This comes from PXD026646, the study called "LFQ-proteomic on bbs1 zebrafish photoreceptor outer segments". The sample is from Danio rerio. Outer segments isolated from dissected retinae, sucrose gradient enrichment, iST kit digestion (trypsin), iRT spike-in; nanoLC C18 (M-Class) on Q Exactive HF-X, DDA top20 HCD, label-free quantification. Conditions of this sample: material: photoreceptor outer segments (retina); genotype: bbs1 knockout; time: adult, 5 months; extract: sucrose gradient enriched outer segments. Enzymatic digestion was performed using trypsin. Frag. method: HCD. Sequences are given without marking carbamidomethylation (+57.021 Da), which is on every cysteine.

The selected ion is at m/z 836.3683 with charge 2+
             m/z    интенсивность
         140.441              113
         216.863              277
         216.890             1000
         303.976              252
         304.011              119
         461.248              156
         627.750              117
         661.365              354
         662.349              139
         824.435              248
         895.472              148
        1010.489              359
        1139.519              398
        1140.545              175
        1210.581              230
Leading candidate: AECTAEDAYSLTQGR (near certain, 99%)
Modified residues: only the fixed ones
Formula: C67H106N20O28S
Monoisotopic mass: 1670.7206 Da
Precursor mass error: +0.9 ppm
Cleavages seen: 7 of 14
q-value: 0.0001
Taxon: Danio rerio
Observed mass: 1670.722 Da
Order taken from the database: A1-T4, S10-L11, T12-R15
Ions assigned: {"y4": 461.248, "y6 +SL": 661.365, "y7 +Y": 824.435, "y8 +A": 895.472, "y9 +D": 1010.489, "y10 +E": 1139.519, "y11 +A": 1210.581}